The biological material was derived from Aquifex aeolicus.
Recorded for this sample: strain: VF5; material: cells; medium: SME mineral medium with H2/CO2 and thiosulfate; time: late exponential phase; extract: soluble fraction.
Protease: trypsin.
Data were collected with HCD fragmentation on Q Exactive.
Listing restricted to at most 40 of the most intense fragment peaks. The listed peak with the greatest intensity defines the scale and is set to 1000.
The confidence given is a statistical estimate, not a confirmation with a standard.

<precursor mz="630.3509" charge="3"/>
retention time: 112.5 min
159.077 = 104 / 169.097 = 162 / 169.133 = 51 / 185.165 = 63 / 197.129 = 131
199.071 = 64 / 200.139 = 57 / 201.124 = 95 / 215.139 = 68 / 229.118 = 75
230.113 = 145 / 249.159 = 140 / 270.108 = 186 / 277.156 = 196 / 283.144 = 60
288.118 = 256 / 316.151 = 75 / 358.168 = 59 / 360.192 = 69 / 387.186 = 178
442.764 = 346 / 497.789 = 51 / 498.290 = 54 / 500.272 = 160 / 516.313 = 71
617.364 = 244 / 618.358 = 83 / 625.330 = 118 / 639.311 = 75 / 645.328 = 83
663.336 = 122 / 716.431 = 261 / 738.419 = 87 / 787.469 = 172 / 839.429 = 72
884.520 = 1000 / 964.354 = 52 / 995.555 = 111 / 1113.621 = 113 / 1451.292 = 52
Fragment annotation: y4 at 516.31, y5 +T at 617.36, y6 +V at 716.43, y7 +A at 787.47, y8 +P at 884.52, y8++ at 442.76, y10 +TQ at 1113.62, b2 +AS at 159.08, b3 +E at 288.12, b4 +V at 387.19, b5 +L at 500.27, b6 +Y at 663.34, y9-NH3 at 995.56, y9-H2O++ at 497.79, b3-H2O at 270.11, b6-H2O at 645.33, int PA at 169.10, int IT-H2O at 197.13, int VT at 201.12, int IT at 215.14, int EV at 229.12, int TQ at 230.11, int LY-CO at 249.16, int LY at 277.16, int SEV at 316.15, int PAVTQQ at 625.33, y9-H2O++ isotope at 498.29
Best hit: ASEVLYITQPAVTQQIK (99%)
Calculated monoisotopic mass: 1888.0306 Da | Explained intensity: 85% | Bonds covered: 11 of 16 | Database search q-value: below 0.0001 | Source protein: Transcriptional regulator (LysR family) (lysR1, O66882) | Residues the ladder does not order: A1-S2, T8-Q9, Q14-K17